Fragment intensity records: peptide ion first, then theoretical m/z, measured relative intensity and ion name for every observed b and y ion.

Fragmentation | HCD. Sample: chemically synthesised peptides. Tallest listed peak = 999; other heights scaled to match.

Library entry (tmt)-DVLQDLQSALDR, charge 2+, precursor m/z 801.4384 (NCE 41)
175.119	959	y1
290.146	80	y2
345.197	999	b1
403.230	50	y3
444.266	500	b2
474.267	80	y4
557.350	370	b3
561.299	100	y5
685.408	180	b4
689.358	60	y6
800.435	749	b5
802.442	669	y7
913.519	150	b6
917.469	90	y8
1041.578	50	b7
1045.527	80	y9
1128.610	30	b8
1158.611	100	y10
1257.680	130	y11
1427.758	40	b11

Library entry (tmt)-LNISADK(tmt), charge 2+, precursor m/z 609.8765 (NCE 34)
343.254	490	b1
376.276	999	y1
457.297	380	b2
491.303	130	y2
562.340	160	y3
570.381	300	b3
649.372	509	y4
657.413	130	b4
728.450	70	b5
762.456	140	y5
843.477	450	b6
876.499	360	y6

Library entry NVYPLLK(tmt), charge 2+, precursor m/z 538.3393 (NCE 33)
214.119	470	b2
350.252	370	y4^2+
376.276	240	y1
377.182	220	b3
431.784	200	y5^2+
489.360	310	y2
602.444	160	y3
699.497	999	y4
862.560	130	y5

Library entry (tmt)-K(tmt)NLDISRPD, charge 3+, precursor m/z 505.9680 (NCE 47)
231.098	709	y2
294.218	80	b1^2+
351.239	190	b2^2+
387.199	30	y3
407.781	90	b3^2+
465.295	999	b4^2+
474.231	80	y4
521.837	40	b5^2+
565.353	40	b6^2+
587.315	310	y5
587.428	20	b1
701.471	30	b2
702.342	50	y6
815.426	30	y7
929.469	20	y8
929.582	10	b4

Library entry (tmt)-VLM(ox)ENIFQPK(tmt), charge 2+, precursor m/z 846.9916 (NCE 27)
329.239	260	b1
376.276	40	y1
442.323	150	b2
473.328	999	y2
589.358	60	b3
601.387	130	y3
718.401	70	b4
748.456	180	y4
832.444	70	b5
861.540	40	y5
945.528	100	b6
975.582	50	y6
1092.596	80	b7
1104.625	40	y7
1220.655	220	b8
1251.661	30	y8
1364.745	40	y9

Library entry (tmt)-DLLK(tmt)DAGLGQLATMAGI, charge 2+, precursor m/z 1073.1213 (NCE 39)
132.102	20	y1
189.123	40	y2
260.160	30	y3
345.197	180	b1
391.201	20	y4
458.281	100	b2
571.365	70	b3
642.900	170	b8^2+
671.411	330	b9^2+
735.440	999	b10^2+
791.982	410	b11^2+
827.501	260	b12^2+
878.024	80	b13^2+
928.623	50	b4
943.545	10	b14^2+
1043.650	130	b5
1114.687	30	b6
1171.709	50	b7
1284.793	30	b8
1341.814	40	b9
1469.873	40	b10
1582.957	10	b11

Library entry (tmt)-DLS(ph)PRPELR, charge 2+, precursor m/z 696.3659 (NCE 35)
175.119	400	y1
288.203	999	y2
345.197	679	b1
384.230	110	y6^2+
439.720	40	b5^2+
458.281	150	b2
514.298	330	y4
767.452	460	y6
878.433	50	b5
1047.535	90	y8